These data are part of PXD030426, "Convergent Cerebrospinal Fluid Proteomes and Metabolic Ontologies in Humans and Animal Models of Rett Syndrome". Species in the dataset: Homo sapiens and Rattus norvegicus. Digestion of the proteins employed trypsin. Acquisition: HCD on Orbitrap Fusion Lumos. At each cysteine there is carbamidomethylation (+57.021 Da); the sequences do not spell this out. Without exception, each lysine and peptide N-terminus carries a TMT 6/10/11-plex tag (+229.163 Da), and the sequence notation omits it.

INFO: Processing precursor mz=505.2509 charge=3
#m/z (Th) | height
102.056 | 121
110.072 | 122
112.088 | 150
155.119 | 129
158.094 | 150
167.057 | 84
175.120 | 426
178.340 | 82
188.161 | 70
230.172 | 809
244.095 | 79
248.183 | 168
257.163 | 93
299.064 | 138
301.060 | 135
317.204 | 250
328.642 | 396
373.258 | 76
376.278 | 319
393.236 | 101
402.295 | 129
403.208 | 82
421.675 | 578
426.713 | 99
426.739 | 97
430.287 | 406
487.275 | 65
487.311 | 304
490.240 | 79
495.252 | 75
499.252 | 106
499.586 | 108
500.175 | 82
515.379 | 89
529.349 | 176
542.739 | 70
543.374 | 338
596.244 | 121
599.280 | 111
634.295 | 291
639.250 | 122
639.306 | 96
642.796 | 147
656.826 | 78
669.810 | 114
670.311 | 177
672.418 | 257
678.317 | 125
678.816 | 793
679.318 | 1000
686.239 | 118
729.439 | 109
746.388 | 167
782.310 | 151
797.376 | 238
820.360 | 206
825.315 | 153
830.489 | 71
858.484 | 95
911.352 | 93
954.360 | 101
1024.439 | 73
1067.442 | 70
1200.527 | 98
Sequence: SLLEGEGSSGGGGR and a sodium ion in place of a proton (+21.982 Da), position not fixed by the fragments
How sure: highly likely, 90%
Protein: Keratin, type I cytoskeletal 10 (KRT10, P13645)
Protein positions: 451-464
Taxon: Homo sapiens
Fragment matches: 102.056 -> imm. E | 112.088 -> imm. R-NH3 | 158.094 -> y1-NH3+ | 175.120 -> y1+ | 230.172 -> cleaved tag | 317.204 -> b1+ | 402.295 -> a2+ | 403.208 -> y5+ | 421.675 -> y10++ | 430.287 -> b2+ | 490.240 -> y6+ | 499.252 -> parent-H2O+++ | 499.586 -> parent-H2O+++ 13C | 515.379 -> a3+ | 542.739 -> y12++ | 543.374 -> b3+ | 599.280 -> y13++ | 634.295 -> y8+ | 672.418 -> b4+ | 729.439 -> b5+ | 825.315 -> y10-NH3+ | 954.360 -> y11-NH3+ | 1067.442 -> y12-NH3+